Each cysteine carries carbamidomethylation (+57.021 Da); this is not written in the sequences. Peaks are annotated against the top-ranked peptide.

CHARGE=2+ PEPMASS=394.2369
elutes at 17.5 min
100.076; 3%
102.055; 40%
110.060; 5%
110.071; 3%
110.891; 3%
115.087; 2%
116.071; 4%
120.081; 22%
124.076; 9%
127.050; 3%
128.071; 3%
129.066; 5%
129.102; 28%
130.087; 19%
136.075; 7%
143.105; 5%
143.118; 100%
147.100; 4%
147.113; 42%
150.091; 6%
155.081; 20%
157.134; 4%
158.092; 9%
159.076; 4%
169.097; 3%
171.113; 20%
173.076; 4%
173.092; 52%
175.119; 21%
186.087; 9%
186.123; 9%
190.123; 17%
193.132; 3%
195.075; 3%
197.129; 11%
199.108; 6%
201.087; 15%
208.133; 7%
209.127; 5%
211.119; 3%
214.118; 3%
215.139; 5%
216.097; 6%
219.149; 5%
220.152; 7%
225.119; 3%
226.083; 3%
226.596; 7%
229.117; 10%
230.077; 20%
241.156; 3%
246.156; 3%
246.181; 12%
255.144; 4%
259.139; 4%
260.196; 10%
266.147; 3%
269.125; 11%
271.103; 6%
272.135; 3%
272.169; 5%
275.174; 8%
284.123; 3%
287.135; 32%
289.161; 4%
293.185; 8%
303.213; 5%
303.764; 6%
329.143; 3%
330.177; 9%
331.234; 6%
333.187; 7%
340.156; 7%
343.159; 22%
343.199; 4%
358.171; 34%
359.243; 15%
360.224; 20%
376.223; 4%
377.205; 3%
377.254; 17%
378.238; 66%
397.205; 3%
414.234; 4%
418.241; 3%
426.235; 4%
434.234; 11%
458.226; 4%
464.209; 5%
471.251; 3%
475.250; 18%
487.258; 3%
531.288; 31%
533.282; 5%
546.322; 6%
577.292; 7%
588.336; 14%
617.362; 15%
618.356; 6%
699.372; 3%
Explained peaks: y1+ (147.113); y2+ (260.196); y3+ (331.234); y5+ (546.322); y6+ (617.362); b2+ (171.113); b4+ (343.199); y1-H2O+ (129.102); y1-NH3+ (130.087); a2+ (143.118); internal-ATN-H2O (269.125); internal-ATN (287.135); internal-ATNA (358.171)
Peptide: AVATNAIK, 98%
Modifications: none
Molecular formula: C34H62N10O11
Calculated monoisotopic mass: 786.4600 Da
Explained intensity: 30%
Bonds covered: 6 of 7
Organism: Drosophila melanogaster
Order taken from the database: A1-V2

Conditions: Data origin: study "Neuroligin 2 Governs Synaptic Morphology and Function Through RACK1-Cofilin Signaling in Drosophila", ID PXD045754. The sample was taken from Drosophila melanogaster. Sample conditions: extract: affinity pull-down. The peptides result from digestion with trypsin. Fragmentation: HCD; instrument: Q Exactive.